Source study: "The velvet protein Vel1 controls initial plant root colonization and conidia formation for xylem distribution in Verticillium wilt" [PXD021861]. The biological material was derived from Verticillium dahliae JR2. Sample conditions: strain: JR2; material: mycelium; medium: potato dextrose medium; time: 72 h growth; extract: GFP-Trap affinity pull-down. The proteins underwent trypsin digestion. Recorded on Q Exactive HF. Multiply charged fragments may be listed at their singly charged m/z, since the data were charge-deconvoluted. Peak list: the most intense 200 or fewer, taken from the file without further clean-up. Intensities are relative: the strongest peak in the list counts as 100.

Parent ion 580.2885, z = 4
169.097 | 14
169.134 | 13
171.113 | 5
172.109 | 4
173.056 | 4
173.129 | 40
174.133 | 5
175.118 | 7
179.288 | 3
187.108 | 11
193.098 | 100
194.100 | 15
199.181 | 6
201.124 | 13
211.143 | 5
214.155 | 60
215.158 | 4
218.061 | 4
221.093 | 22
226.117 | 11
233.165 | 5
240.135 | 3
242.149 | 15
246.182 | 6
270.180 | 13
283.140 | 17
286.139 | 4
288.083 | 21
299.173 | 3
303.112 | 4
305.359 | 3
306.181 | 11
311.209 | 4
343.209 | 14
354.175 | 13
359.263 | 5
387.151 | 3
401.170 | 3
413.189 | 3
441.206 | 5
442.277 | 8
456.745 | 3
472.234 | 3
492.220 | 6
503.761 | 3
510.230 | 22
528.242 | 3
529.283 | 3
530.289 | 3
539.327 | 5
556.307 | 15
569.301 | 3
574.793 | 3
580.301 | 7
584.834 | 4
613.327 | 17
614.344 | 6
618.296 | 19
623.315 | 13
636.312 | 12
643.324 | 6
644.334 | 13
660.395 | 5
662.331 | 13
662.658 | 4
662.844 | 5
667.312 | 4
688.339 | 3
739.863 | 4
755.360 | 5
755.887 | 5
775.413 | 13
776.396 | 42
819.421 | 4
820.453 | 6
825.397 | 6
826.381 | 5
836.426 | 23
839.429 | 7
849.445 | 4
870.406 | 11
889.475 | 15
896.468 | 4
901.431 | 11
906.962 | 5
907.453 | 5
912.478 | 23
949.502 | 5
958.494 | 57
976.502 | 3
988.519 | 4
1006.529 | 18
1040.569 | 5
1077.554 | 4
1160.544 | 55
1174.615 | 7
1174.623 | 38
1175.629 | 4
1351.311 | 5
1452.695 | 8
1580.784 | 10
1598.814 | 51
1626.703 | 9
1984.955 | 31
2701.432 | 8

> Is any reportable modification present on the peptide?
Nope.

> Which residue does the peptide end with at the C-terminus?
K, lysine.

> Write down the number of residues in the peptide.
A total of 20 residues.

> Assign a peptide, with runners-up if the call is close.
1) GYLGDDVDEWKKHDATELVK (0.99)

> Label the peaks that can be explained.
246.182,y2 +VK
359.263,y3 +L
660.395,y6 +ATE
775.413,y7 +D
912.478,y8 +H
456.745,y8++
1040.569,y9 +K
584.834,y10++ +K
1598.814,y13 +DEW
849.445,y14++ +V
906.962,y15++ +D
643.324,y16+++ +D
1984.955,y17 +G
662.331,y17+++
221.093,b2 +GY
1580.784,y13-H2O
193.098,a2
306.181,a3
286.139,int(LGD)
288.083,int(GDD)
387.151,int(GDDV)
194.100,a2 isotope

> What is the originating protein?
S-formylglutathione hydrolase (BJF96_g4473, A0AA44WLR5), residues 192 to 211; the same sequence is also encoded elsewhere (other genes: 1).